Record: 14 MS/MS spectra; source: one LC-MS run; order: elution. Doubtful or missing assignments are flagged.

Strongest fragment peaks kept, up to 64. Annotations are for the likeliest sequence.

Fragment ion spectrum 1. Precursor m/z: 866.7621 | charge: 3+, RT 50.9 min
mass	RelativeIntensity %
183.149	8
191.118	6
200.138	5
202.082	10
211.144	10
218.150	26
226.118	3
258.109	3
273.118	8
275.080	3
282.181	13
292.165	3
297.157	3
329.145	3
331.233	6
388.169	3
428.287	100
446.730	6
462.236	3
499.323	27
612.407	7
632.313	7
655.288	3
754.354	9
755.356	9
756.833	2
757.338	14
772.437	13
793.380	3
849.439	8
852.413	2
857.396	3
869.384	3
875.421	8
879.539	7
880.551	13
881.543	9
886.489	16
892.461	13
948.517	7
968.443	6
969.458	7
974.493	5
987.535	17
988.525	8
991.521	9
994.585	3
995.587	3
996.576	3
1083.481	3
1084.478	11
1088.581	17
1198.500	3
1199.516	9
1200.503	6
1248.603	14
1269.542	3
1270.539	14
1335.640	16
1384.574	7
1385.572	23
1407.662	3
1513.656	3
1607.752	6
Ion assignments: int. PL-CO 183.149 | y2-H2O 200.138 | int. SN 202.082 | int. PL 211.144 | y2 218.150 | int. SNA 273.118 | int. NC[Carbamidomethyl] 275.080 | int. LAP 282.181 | b2 292.165 | int. DNV 329.145 | y3 331.233 | y4 428.287 | b7 2+ 446.730 | y5 499.323 | y6 612.407 | b11 2+ 632.313 | y7 772.437 | b6 793.380 | b7-NH3 875.421 | y8 886.489 | b7 892.461 | b8-NH3 974.493 | y9 987.535 | b8 991.521 | y10 1088.581 | y11 1248.603 | y12 1335.640 | y15 1607.752
Best candidate: YKK[Carbamyl]TDNVVSNASC[Carbamidomethyl]TTNC[Carbamidomethyl]LAPLAK
Assignment confidence: likely, 80%
Other contenders: YK[Carbamyl]KTDNVVSNASC[Carbamidomethyl]TTNC[Carbamidomethyl]LAPLAK (unlikely, 10%)
From protein: Glyceraldehyde-3-phosphate dehydrogenase (DPMN_123012, A0A9D4GTI0); Residues: 140-162; Organism: Dreissena polymorpha

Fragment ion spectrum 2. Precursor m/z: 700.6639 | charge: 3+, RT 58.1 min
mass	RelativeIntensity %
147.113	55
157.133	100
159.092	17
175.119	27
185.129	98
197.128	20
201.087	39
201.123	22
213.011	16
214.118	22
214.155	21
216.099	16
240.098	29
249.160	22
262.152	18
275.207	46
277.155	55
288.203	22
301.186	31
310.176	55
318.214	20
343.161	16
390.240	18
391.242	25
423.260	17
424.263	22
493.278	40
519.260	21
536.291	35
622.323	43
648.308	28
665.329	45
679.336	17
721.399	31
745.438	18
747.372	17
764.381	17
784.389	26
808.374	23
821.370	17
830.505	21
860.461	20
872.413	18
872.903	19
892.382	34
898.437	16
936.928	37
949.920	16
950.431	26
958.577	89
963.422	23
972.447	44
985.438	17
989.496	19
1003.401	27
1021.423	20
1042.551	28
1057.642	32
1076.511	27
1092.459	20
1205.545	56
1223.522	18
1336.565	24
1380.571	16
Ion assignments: -
Best candidate: none found

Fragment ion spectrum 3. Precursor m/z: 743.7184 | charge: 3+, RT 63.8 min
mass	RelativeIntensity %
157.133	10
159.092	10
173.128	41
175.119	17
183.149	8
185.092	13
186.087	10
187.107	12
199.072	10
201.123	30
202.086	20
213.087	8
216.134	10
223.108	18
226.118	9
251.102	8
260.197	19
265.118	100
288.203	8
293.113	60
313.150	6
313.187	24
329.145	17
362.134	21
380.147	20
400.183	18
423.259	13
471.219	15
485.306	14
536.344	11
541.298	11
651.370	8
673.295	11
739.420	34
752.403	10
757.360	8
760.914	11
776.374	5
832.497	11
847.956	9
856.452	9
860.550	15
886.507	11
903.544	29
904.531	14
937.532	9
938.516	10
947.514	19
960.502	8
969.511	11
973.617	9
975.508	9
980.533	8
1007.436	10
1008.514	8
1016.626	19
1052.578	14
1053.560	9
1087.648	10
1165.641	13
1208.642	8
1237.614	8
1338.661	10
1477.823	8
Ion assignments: y2 260.197 | a2 265.118 | b2 293.113 | b3-H2O 362.134 | b3 380.147 | y3 423.259 | int. DPSK[Carbamyl] 471.219 | y4 536.344 | y5 651.370 | y13-NH3 2+ 752.403 | y13 2+ 760.914 | y8 937.532 | y17-NH3 2+ 960.502 | y10 1165.641
Best candidate: YESLTDPSK[Carbamyl]LDTGKDLYIK
Assignment confidence: possible, 45%

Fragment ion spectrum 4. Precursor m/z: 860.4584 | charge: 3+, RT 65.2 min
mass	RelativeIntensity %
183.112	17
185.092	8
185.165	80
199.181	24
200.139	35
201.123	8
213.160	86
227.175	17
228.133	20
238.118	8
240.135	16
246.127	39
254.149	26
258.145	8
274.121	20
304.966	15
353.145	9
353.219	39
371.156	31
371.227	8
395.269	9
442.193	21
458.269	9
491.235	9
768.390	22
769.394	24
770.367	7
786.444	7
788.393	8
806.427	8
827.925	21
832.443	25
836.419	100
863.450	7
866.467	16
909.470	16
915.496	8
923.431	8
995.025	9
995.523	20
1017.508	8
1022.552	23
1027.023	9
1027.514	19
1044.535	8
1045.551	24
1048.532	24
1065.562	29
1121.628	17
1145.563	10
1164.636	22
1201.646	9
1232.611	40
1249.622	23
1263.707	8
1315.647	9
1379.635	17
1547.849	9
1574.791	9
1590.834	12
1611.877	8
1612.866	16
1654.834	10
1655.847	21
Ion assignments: a2 185.165 | b2 213.160 | int. PSAD 371.156 | b4-H2O 395.269 | int. PSADA 442.193 | y14 2+ 827.925 | y15 2+ 863.450 | y7 909.470 | b11 1022.552 | y19 2+ 1048.532 | y9 1065.562 | y10 1164.636 | y11 1263.707 | y14 1654.834
Best candidate: VIISAPSADAPM[Oxidation]FVVGVNEGKYK[Carbamyl]K
Assignment confidence: unlikely, 20%
Other contenders: VIISAPSADAPM[Oxidation]FVVGVNEGK[Carbamyl]YKK (unlikely, 15%); VIISAPSADAPM[Oxidation]FVVGVNEGKYKK[Carbamyl] (unlikely, 5%)

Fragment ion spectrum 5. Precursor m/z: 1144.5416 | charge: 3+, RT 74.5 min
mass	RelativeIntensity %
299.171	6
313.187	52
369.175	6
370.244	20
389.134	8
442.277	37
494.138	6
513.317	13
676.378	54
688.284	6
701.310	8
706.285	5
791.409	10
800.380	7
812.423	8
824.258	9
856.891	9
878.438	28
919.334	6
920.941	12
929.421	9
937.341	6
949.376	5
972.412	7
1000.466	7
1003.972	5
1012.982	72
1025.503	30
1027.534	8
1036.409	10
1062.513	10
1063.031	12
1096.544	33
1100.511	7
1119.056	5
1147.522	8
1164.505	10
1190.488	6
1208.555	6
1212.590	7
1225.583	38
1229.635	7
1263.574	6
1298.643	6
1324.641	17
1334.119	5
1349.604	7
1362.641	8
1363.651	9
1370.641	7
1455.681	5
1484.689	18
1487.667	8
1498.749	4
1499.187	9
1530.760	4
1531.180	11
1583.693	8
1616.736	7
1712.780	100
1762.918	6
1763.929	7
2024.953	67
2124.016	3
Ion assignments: int. PMC[Carbamidomethyl] 389.134 | y4 442.277 | y5 513.317 | y6 676.378 | int. PMC[Carbamidomethyl]VEA 688.284 | y7 791.409 | y15 2+ 856.891 | y8 878.438 | y16 2+ 920.941 | y9 1025.503 | y10 1096.544 | y11-NH3 1208.555 | y11 1225.583 | y23-H2O 2+ 1298.643 | y12 1324.641 | y13 1484.689 | y29 2+ 1616.736 | y15 1712.780
Best candidate: VVKSGDAC[Carbamidomethyl]MADLVPFKPMC[Carbamidomethyl]VEAFSDYAPLGR as its M+1 isotope
Assignment confidence: probable, 90%
Modified residues: carbamidomethylation on C8 and carbamidomethylation on C19; Calculated mass: 3429.6230 Da; From protein: Elongation factor 1-alpha (Q9U5V4); Residues: 393-423; Organism: Dreissena polymorpha

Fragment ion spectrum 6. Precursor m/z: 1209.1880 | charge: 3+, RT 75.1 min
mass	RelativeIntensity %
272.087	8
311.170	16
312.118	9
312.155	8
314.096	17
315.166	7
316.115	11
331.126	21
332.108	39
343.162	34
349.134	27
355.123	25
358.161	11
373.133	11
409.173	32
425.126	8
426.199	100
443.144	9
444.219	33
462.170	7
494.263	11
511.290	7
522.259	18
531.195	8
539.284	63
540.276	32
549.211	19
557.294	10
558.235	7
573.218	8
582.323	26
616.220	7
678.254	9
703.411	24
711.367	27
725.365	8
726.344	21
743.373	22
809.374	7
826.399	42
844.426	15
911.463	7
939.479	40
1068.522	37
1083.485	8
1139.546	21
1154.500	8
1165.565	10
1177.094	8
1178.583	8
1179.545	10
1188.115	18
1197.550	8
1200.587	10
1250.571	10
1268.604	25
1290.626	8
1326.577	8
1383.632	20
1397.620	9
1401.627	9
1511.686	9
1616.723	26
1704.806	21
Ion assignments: a3 315.166 | int. DAE 316.115 | y3-H2O 331.126 | y3-NH3 332.108 | b3 343.162 | y3 349.134 | int. EDQ-H2O 355.123 | int. EDI 358.161 | int. EDQ 373.133 | b4-H2O 426.199 | y5-H2O 531.195 | b5-H2O 539.284 | b5-NH3 540.276 | y5 549.211 | b5 557.294 | int. PKEQV 582.323 | y6 678.254 | int. PKEQVE 711.367 | b6-H2O 725.365 | b6-NH3 726.344 | b6 743.373 | b7-H2O 826.399 | b7 844.426 | y14 1616.723
Best candidate: DNLTLWTSDM[Oxidation]AQDGDAEQPKEQVEDIEAEDQS as its M+2 isotope
Assignment confidence: probable, 85%
Modified residues: oxidation on M10; Calculated mass: 3622.5377 Da; From protein: 14-3-3 protein epsilon (DPMN_015443, A0A9D4S663); Residues: 226-257; Organism: Dreissena polymorpha

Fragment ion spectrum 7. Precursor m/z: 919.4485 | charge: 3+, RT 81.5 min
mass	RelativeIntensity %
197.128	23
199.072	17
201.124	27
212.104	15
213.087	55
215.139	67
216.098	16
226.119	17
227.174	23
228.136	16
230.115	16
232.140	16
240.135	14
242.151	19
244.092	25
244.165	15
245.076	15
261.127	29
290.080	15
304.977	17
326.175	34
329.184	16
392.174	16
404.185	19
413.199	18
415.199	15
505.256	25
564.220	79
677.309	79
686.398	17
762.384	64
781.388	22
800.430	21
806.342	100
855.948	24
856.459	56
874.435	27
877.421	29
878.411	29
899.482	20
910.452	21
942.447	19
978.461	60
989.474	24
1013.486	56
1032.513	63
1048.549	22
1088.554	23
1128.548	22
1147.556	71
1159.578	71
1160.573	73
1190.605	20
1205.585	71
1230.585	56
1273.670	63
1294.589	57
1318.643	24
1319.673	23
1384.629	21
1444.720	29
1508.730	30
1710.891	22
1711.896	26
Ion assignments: y2 232.140 | b2 290.080 | y3 392.174 | y4 505.256 | y7 762.384 | y14-H2O 2+ 800.430 | y8 877.421 | y9 978.461 | y19 2+ 1088.554 | y20-H2O 2+ 1159.578 | y11 1205.585
Best candidate: C[Carbamidomethyl]EKC[Carbamidomethyl]ELTTNLWLNLTDGSILC[Carbamidomethyl]GR as its M+3 isotope
Assignment confidence: probable, 85%
Modified residues: carbamidomethylation on C1, carbamidomethylation on C4 and carbamidomethylation on C21; Calculated mass: 2752.2983 Da; From protein: ubiquitinyl hydrolase 1 (DPMN_125927, A0A9D4GZ72); Residues: 308-330; Organism: Dreissena polymorpha

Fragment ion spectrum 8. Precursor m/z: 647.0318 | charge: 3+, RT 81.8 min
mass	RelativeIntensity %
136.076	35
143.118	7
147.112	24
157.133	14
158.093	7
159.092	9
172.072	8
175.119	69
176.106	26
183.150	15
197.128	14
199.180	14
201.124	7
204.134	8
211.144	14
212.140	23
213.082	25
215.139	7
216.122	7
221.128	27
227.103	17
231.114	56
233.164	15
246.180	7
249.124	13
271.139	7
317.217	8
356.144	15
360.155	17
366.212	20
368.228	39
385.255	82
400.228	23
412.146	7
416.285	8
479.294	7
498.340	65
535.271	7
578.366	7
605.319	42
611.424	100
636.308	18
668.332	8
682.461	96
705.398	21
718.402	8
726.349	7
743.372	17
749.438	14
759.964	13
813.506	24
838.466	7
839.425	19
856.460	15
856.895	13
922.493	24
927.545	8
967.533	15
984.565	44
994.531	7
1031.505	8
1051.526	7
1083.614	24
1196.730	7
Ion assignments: y1-NH3 158.093 | int. GN 172.072 | y1 175.119 | int. LP-CO 183.150 | int. LP 211.144 | a2 221.128 | int. EP 227.103 | b2-H2O 231.114 | b2 249.124 | int. VGN 271.139 | b3-H2O 360.155 | int. PPK[Carbamyl] 366.212 | y3-NH3 368.228 | y3 385.255 | int. PPK[Carbamyl]L 479.294 | y4 498.340 | int. PPK[Carbamyl]LV 578.366 | y5 611.424 | y6 682.461 | b6-NH3 726.349 | b6 743.372 | y7 813.506 | b7-NH3 839.425 | b7 856.460 | y8 927.545 | y9-NH3 967.533 | y9 984.565 | b9-H2O 994.531
Best candidate: FTEPPK[Carbamyl]LVGNMALLPLR
Assignment confidence: probable, 90%
Modified residues: carbamylation on K6; Calculated mass: 1938.0761 Da; From protein: Actin-related protein 2/3 complex subunit 3 (DPMN_010265, A0A9D4MYH8); Residues: 8-24; Organism: Dreissena polymorpha

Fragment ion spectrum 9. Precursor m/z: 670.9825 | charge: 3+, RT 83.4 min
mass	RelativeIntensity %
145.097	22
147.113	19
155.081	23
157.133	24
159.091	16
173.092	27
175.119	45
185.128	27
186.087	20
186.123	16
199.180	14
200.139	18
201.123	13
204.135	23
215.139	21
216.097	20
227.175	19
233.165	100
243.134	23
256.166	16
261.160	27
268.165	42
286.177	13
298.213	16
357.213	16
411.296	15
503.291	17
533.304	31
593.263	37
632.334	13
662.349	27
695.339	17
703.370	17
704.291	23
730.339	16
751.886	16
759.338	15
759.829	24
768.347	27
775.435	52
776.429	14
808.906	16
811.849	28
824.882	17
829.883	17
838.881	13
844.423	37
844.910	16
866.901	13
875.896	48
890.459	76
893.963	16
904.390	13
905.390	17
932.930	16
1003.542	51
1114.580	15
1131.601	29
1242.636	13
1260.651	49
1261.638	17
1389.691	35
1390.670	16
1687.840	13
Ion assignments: -
Best candidate: unknown

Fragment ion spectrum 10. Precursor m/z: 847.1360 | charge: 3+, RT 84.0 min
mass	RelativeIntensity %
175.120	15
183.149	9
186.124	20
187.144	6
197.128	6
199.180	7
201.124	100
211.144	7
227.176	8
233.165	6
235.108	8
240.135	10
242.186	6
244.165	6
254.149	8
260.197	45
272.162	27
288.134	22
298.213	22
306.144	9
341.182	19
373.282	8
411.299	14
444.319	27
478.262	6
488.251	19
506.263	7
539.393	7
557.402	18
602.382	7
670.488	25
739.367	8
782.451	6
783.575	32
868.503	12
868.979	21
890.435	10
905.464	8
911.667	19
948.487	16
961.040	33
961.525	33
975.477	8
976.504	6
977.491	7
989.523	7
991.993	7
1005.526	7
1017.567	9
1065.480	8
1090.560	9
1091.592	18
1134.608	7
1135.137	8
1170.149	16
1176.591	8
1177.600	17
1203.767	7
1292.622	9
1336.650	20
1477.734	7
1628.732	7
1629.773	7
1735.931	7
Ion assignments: y3 2+ 187.144 | int. LL-CO 199.180 | b2 201.124 | int. LL 227.176 | int. SF 235.108 | y2-H2O 242.186 | a3 244.165 | b3-H2O 254.149 | y2 260.197 | b3 272.162 | int. ASF-H2O 288.134 | int. LLA 298.213 | int. ASF 306.144 | b4-H2O 341.182 | y3 373.282 | int. LLLA 411.299 | y4 444.319 | b5-H2O 488.251 | b5 506.263 | y5 557.402 | y10 2+ 602.382 | y6 670.488 | y14 2+ 782.451 | y7 783.575 | y8 911.667 | y17 2+ 961.040 | b9 976.504 | b18 2+ 991.993 | y18 2+ 1017.567 | y20 2+ 1134.608 | y21 2+ 1170.149 | y10 1203.767 | b13 1336.650 | b15 1628.732 | y16 1735.931
Best candidate: SLASFIK[Carbamidomethyl]GDTSGDYEKLLLALIK
Assignment confidence: likely, 70%

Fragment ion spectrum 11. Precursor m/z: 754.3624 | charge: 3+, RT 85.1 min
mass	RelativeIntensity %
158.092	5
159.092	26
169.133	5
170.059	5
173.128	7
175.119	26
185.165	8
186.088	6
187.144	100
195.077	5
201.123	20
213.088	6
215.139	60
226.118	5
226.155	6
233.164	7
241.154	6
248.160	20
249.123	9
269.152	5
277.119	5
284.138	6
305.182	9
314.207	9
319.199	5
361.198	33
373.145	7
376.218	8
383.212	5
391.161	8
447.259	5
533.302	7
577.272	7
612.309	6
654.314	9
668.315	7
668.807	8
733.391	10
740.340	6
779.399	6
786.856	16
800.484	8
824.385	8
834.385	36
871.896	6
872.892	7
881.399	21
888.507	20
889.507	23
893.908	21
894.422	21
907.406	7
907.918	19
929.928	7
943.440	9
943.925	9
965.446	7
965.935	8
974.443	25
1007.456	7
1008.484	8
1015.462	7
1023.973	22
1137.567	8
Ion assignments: int. AN-CO 158.092 | Imm-W 159.092 | int. AN 186.088 | a2 187.144 | b2 215.139 | y2 248.160 | y3 305.182 | b3 314.207 | y4 376.218 | y5 447.259 | y8 779.399 | y15-H2O 2+ 786.856 | y16 2+ 824.385 | y17-NH3 2+ 872.892 | y17 2+ 881.399 | y18-NH3 2+ 965.935 | y18 2+ 974.443 | y19-NH3 2+ 1015.462 | y19 2+ 1023.973
Best candidate: TIVWNGPPGVFEFANFAAGTK plus a calcium ion in place of two protons (+37.947 Da), site not determined
Assignment confidence: possible, 40%

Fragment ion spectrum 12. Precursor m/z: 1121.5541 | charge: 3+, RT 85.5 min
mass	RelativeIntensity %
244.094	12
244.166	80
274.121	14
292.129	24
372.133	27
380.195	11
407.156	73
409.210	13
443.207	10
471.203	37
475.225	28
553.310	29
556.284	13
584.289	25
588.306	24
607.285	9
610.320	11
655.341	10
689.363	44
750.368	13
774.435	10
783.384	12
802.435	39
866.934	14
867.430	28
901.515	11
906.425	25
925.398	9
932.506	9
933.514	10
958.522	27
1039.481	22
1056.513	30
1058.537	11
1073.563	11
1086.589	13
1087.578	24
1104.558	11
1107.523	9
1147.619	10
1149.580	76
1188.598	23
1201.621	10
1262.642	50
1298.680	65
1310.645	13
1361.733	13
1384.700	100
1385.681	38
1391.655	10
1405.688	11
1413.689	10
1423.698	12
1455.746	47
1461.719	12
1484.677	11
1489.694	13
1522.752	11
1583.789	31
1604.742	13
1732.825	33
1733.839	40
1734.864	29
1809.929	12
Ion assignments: int. EGG 244.094 | y2 244.166 | int. PGGC[Carbamidomethyl] 372.133 | int. PGGC[Carbamidomethyl]V 471.203 | int. PGGC[Carbamidomethyl]VI 584.289 | b7 655.341 | b8 783.384 | y17 2+ 866.934 | y17 2+ isotope 867.430 | y9 932.506 | y9 isotope 933.514 | b10-NH3 1039.481 | b10 1056.513 | y11 1149.580 | y23-NH3 2+ 1201.621 | y12 1262.642 | y13 1361.733 | y17 1732.825 | y17 isotope 1733.839
Best candidate: ALNEGGIQC[Carbamidomethyl]IPDLTFPGGC[Carbamidomethyl]VIGC[Carbamidomethyl]SAGFLNVPK as its M+1 isotope
Assignment confidence: probable, 90%
Modified residues: carbamidomethylation on C9, carbamidomethylation on C19 and carbamidomethylation on C23; Calculated mass: 3360.6305 Da; From protein: Electron transfer flavoprotein-ubiquinone oxidoreductase (DPMN_116365, A0A9D4KPP5); Residues: 254-285; Organism: Dreissena polymorpha

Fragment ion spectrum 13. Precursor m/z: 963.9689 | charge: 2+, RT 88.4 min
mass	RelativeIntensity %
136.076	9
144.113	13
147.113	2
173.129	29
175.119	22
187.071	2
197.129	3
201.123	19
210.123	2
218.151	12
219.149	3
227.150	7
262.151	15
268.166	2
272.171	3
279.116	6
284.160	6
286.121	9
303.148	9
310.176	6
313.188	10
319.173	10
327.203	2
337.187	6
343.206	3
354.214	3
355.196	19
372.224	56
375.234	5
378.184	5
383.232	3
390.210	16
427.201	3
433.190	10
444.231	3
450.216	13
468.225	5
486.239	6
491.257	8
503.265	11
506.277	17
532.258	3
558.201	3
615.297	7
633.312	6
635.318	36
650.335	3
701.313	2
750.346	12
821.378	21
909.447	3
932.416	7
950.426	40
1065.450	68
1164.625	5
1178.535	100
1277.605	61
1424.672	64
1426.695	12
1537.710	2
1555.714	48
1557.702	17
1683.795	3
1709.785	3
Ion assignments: a2 173.129 | y1 175.119 | int. AD 187.071 | b2 201.123 | y2 262.151 | int. MF 279.116 | int. K[Carbamyl]M 303.148 | b3-H2O 354.214 | b3-NH3 355.196 | b3 372.224 | y3 375.234 | int. MFV 378.184 | int. K[Carbamyl]MF 450.216 | b4-NH3 486.239 | b4 503.265 | y4 506.277 | b5-NH3 633.312 | y5 635.318 | b5 650.335 | y6 750.346 | y7 821.378 | y8-H2O 932.416 | y8 950.426 | y9 1065.450 | y10 1178.535 | y11 1277.605 | y12 1424.672 | y13-H2O 1537.710 | y13 1555.714 | y14-NH3 1709.785
Best candidate: SIK[Carbamyl]MFVLDEADEMLSR
Assignment confidence: probable, 90%
Modified residues: carbamylation on K3; Calculated mass: 1925.9227 Da; From protein: RNA helicase (DPMN_140832, A0A9D4G8B3); Residues: 178-193; Organism: Dreissena polymorpha

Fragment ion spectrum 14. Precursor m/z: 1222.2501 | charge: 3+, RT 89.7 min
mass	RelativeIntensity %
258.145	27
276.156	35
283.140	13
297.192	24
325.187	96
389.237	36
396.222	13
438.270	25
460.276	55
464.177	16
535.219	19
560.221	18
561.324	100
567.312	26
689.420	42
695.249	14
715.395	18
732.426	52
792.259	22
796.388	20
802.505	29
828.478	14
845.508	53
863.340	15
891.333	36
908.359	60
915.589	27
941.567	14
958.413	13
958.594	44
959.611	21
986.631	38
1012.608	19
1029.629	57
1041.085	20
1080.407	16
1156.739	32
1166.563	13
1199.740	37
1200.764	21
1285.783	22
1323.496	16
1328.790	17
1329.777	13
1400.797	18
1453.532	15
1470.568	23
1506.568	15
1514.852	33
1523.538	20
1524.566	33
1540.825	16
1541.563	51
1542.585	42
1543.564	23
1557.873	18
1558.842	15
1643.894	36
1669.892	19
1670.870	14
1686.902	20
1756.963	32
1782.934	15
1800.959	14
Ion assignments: -
Best candidate: none found

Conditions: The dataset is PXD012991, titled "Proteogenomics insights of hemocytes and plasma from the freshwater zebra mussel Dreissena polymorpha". Sampled organism(s): Dreissena polymorpha. Proteins were subjected to digestion with trypsin. Note that the instrument was Q Exactive.